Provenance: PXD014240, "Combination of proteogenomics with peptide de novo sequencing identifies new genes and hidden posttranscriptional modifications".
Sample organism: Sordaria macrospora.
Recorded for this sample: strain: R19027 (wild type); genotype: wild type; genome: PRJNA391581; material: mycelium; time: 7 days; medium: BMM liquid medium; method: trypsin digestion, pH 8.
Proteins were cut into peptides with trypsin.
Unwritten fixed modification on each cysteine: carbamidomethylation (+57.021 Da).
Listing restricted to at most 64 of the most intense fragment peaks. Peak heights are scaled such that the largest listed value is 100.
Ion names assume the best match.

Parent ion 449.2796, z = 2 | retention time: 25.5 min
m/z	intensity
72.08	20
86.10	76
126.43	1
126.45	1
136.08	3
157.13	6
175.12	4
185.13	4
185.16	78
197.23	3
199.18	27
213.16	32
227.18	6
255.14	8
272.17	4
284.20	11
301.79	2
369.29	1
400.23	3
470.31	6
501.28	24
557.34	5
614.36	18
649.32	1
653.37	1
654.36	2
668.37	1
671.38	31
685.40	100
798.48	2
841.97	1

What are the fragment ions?
y1	175.12
y2	272.17
y3	400.23
y4	501.28
y5	614.36
y6	685.40
y7	798.48
b2	213.16
b3	284.20
y2-NH3	255.14
y6-NH3	668.37
a2	185.16
int. IA-CO	157.13
int. IA	185.13
Imm-V	72.08
Imm-L/I	86.10

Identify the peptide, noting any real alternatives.
VIAITQPR
Match probability: 0.99

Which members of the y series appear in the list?
y1, y2, y3, y4, y5, y6 and y7.

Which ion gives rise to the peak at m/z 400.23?
The ion y3 gives the peak at m/z 400.23; it corresponds to the last 3 residues (QPR), charge 1+.

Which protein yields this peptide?
RNA helicase (SMACR_04871, A0A8S8ZXS6), residues 162 to 169; the same sequence is also encoded elsewhere (other genes: 1).